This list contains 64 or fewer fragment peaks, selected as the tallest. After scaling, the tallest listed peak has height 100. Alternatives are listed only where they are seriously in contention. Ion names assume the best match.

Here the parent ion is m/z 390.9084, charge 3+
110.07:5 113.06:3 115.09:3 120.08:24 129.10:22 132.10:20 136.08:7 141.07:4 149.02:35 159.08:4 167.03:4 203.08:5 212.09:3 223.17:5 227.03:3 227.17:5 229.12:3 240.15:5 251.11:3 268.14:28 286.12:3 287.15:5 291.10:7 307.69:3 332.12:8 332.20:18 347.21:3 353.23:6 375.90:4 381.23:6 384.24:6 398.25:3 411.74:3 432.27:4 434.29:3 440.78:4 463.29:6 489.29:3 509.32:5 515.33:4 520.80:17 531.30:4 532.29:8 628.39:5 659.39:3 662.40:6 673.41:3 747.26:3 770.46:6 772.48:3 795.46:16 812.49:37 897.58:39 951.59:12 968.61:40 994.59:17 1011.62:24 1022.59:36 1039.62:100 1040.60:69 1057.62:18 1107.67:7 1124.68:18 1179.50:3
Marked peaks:
* 132.10 = y1 +L
* 515.33 = y4 +RLN
* 662.40 = y5 +F
* 268.14 = b2 +[Gln->pyro-Glu]-QR
* 381.23 = b3 +L
* 509.32 = b4 +K
* 812.49 = b6 +FR
* 463.29 = b7^2 +L
* 1039.62 = b8 +N
* 229.12 = y2-NH3
* 251.11 = b2-NH3
* 795.46 = b6-NH3
* 1022.59 = b8-NH3
* 240.15 = a2
* 353.23 = a3
* 1011.62 = a8
* 384.24 = internal RLN
* 531.30 = internal FRLN
* 120.08 = immonium F
Candidate: [Gln->pyro-Glu]-QRLKFRLNL (0.99)
Calculated monoisotopic mass: 1169.7033 Da
Share of listed intensity explained: 43%
Backbone bonds with an ion: 7 of 8
Observed mass: 1169.703 Da

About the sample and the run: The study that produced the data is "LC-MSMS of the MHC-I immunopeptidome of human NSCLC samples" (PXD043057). Taxon: Homo sapiens. The sample: material: lung tumor tissue; clinical group: non-small cell lung carcinoma; extract: MHC class I immunoprecipitation (W6/32), eluted peptides. Was there a digestion step? No, the peptides were measured without protease treatment. Analysis was carried out on orbitrap.